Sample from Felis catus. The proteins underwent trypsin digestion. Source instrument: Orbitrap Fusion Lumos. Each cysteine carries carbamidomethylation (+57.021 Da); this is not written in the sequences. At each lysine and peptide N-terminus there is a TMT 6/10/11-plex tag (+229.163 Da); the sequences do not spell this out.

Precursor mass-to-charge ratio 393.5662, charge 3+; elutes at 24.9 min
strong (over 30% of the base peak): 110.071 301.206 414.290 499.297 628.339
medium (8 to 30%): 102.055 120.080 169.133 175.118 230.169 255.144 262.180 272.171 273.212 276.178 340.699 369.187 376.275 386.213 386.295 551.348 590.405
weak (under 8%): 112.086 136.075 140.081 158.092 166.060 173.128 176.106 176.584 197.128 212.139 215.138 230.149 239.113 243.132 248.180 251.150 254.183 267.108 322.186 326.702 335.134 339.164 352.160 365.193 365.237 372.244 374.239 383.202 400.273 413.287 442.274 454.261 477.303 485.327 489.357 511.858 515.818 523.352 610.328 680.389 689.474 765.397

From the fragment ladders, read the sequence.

The precursor has m/z 393.5662 and charge 3+, which gives a neutral mass of 1177.677 Da.

The y series goes from the C-terminus, and its starting value is water plus a proton (19.018):
y1 175.118: +156.100 = R
y2 272.171: +97.053 = P
y3 386.213: +114.042 = N
y4 499.297: +113.084 = L/I
y5 628.339: +129.042 = E
y6 765.397: +137.058 = H
The whole peptide (MH+) lies 413.29 above the last y ion, matching a gap, perhaps A + L/I, after taking off the terminal +229.16

Series: b; read from: N-terminus; start: a proton (1.007):
b1 301.206: +300.199 = A with the terminal +229.16
b2 414.290: +113.084 = L/I
b3 551.348: +137.058 = H
b4 680.389: +129.041 = E

Result: ALHELNPR, 1177.677 Da (calculated). The steps do not tell L from I, so the letters chosen there are not shown by the ladders.

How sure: 0.99
Labelled peaks:
110.071	immonium H
414.290	b2
301.206	b1
499.297	y4
628.339	y5
230.169	whole tag
255.144	y2-NH3
386.295	a2
272.171	y2
276.178	b3++
175.118	y1
551.348	b3
273.212	a1
386.213	y3
369.187	y3-NH3
340.699	b4++
102.055	immonium E
610.328	y5-H2O
523.352	a3
158.092	y1-NH3
383.202	y6++
765.397	y6
215.138	EL-CO internal
680.389	b4
251.150	LH internal
112.086	immonium R-NH3
267.108	HE internal
454.261	b6++
239.113	HE-CO internal
243.132	EL internal